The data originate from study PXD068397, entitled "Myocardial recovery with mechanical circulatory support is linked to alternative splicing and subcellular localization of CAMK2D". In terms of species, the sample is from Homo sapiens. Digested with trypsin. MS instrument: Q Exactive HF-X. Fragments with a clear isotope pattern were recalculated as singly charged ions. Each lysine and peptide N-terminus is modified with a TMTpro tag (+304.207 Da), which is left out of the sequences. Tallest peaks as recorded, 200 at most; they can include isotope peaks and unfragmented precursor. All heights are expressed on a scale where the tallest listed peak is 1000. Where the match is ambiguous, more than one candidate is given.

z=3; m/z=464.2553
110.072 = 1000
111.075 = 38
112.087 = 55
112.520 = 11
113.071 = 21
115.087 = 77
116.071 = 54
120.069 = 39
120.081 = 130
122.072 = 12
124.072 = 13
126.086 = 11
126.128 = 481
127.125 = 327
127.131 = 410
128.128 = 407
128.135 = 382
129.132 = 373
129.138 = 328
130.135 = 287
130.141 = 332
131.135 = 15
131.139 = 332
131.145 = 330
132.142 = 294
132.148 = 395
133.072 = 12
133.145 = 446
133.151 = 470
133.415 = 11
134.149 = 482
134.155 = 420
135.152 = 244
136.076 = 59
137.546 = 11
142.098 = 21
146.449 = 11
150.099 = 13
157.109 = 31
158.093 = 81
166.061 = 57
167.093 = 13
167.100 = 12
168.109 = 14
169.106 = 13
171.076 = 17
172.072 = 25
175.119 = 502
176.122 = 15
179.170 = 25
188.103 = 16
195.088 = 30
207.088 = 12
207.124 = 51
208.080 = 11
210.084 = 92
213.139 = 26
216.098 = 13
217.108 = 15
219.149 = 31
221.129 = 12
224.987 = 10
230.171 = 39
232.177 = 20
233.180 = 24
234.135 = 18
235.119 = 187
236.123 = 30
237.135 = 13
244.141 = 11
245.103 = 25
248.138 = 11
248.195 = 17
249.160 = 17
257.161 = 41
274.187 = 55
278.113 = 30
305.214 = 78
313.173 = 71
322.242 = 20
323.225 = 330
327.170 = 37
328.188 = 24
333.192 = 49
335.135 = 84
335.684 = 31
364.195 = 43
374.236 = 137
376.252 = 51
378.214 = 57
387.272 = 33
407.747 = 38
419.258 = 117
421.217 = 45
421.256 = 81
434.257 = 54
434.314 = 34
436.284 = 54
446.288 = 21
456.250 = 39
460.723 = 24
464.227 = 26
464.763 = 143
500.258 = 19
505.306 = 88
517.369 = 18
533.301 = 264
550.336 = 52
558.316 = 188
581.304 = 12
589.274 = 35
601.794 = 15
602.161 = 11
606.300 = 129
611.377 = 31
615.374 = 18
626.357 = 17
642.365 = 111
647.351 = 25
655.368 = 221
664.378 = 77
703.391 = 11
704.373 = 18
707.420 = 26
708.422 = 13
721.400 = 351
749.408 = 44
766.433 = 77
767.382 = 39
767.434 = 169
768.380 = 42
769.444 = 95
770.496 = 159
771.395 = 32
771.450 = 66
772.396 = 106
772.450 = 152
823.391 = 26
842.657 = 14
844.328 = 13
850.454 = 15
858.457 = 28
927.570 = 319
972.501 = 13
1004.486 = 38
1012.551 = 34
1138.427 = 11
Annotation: 175.119 is y1 | 274.187 is y2 | 387.272 is y3 | 550.336 is y4 | 664.378 is y5 | 721.400 is y6 | 858.457 is y7 | 972.501 is y8 | 419.258 is b1 | 533.301 is b2 | 335.684 is b3^2 | 364.195 is b4^2 | 421.217 is b5^2 | 1004.486 is b6 | 157.109 is y1-H2O | 158.093 is y1-NH3 | 257.161 is y2-NH3 | 647.351 is y5-NH3 | 704.373 is y6-NH3 | 327.170 is b3-NH3^2 | 505.306 is a2 | 642.365 is a3 | 167.093 is int HG-CO | 172.072 is int GN | 195.088 is int HG | 278.113 is int NY | 335.135 is int GNY | 110.072 is immonium H | 112.087 is immonium R-NH3 | 136.076 is immonium Y | 305.214 is whole tag | 126.128 is reporter ion | 127.125 is reporter ion | 127.131 is reporter ion | 128.128 is reporter ion | 128.135 is reporter ion | 129.132 is reporter ion | 129.138 is reporter ion | 130.135 is reporter ion | 130.141 is reporter ion | 131.135 is reporter ion | 131.139 is reporter ion | 131.145 is reporter ion | 132.142 is reporter ion | 132.148 is reporter ion | 133.145 is reporter ion | 133.151 is reporter ion | 134.149 is reporter ion | 134.155 is reporter ion | 135.152 is reporter ion | 111.075 is immonium H+i | 176.122 is y1+i
Interpretation: NNHGNYIVR
Match confidence: 0.99
Intensity explained: 68%
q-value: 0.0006
Observed mass: 1389.744 Da
Peptide ends: one end was not made by the enzyme